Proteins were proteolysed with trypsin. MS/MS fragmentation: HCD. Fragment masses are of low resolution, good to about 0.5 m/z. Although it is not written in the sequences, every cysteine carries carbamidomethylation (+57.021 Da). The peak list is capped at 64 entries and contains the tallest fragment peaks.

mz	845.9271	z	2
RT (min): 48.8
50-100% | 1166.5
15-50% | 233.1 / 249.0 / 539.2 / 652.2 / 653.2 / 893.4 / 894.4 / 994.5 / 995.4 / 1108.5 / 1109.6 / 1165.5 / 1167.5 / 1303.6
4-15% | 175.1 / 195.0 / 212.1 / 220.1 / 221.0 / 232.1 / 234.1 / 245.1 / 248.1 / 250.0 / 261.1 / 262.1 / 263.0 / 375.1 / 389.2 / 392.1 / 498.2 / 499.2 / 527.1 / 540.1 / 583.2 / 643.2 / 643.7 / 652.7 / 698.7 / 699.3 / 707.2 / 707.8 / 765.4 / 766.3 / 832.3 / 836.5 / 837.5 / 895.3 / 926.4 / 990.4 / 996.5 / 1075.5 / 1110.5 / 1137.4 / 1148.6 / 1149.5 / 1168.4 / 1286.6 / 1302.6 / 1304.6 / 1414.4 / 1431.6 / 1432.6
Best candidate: FIQHGNTGAILFCGR 0.99
Modifications: only the fixed ones
Matched intensity: 38%
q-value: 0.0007
Cleavage: one end was not made by the enzyme
Residues the ladder does not order: F1-I2
Fragment matches:
- 652.2: y5
- 1165.5: y11
- 233.1: a2
- 893.4: y8
- 1108.5: y10
- 994.5: y9
- 539.2: y4
- 1302.6: y12
- 392.1: y3
- 765.4: y6
- 389.2: b3
- 498.2: a4
- 261.1: b2
- 375.1: y3-NH3
- 175.1: y1
- 766.3: y6 iso1
- 540.1: y4 iso1
- 1148.6: y11-NH3
- 583.2: b5
- 836.5: y7
- 232.1: y2
- 926.4: b9